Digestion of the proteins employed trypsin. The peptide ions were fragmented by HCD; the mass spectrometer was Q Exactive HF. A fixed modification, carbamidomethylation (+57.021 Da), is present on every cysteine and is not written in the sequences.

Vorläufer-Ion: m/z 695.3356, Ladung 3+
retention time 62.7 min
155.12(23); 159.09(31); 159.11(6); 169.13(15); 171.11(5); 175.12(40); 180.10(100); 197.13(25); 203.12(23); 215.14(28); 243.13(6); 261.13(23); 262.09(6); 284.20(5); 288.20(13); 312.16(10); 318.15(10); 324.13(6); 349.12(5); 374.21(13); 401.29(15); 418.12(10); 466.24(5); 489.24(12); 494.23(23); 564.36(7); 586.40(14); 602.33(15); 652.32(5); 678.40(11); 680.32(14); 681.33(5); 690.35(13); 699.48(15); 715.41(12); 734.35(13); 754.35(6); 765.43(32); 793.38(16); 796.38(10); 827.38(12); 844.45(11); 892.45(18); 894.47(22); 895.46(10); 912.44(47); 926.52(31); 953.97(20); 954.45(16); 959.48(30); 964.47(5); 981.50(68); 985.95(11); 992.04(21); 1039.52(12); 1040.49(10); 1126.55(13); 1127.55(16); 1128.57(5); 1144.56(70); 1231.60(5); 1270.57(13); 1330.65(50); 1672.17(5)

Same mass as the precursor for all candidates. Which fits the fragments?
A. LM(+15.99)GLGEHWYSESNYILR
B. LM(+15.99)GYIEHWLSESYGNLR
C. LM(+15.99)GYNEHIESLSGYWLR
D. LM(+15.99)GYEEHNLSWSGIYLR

A. Tally of matched b and y ions: 16 for A, 7 for B, 8 for C and 9 for D.

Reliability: secure
Interpreted peaks: 175.12 -> y1 | 288.20 -> y2 | 401.29 -> y3 | 564.36 -> y4 | 678.40 -> y5 | 765.43 -> y6 | 894.47 -> y7 | 981.50 -> y8 | 1144.56 -> y9 | 1330.65 -> y10 | 734.35 -> y11(2+) | 912.44 -> y15(2+) | 985.95 -> y16(2+) | 261.13 -> b2 | 318.15 -> b3 | 754.35 -> b7 | 374.21 -> y6-18(2+) | 964.47 -> y8-17 | 1126.55 -> y9-18 | 1127.55 -> y9-17 | 197.13 -> b2-64 | 690.35 -> b7-64 | 171.11 -> int(GL) | 159.09 -> Imm-W